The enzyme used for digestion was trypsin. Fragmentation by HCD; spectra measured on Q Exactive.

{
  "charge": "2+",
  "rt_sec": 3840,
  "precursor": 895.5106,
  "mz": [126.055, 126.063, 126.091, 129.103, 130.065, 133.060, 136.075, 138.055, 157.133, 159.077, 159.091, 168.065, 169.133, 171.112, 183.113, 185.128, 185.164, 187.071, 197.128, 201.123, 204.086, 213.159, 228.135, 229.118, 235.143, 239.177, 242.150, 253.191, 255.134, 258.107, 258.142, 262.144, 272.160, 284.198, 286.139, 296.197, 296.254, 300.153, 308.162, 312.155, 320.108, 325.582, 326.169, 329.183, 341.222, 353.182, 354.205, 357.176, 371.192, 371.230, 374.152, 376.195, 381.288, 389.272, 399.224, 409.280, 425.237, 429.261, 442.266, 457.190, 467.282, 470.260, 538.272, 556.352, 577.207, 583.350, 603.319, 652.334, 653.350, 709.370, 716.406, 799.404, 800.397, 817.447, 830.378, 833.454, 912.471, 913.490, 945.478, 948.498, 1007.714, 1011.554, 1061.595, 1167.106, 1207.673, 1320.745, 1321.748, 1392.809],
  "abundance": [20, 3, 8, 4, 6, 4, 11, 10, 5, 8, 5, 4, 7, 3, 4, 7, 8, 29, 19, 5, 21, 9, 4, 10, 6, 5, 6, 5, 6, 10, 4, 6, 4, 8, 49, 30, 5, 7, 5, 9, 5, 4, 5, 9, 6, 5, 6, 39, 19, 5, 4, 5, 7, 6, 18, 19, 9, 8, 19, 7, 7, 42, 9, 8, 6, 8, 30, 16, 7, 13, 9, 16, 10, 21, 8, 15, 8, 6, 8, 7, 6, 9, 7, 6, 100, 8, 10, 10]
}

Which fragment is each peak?
262.144 → y_2
652.334 → y_5
799.404 → y_6
912.471 → y_7
1011.554 → y_8
1207.673 → y_10
1320.745 → y_11
187.071 → b_2
286.139 → b_3
399.224 → b_4
470.260 → b_5
583.350 → b_6
129.103 → y_1-18
159.077 → a_2
258.142 → a_3
371.230 → a_4
442.266 → a_5
284.198 → internal VIA
296.197 → internal PVV
409.280 → internal IPVV
556.352 → internal PVVIF
136.075 → imm(Y)
1321.748 → y_11 isotope

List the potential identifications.
GEVIAIPVVIFNYLDK
P(correct): 0.99

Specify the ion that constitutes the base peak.
m/z 1207.673 = y_10; the last 10 residues (PVVIFNYLDK), charge 1+.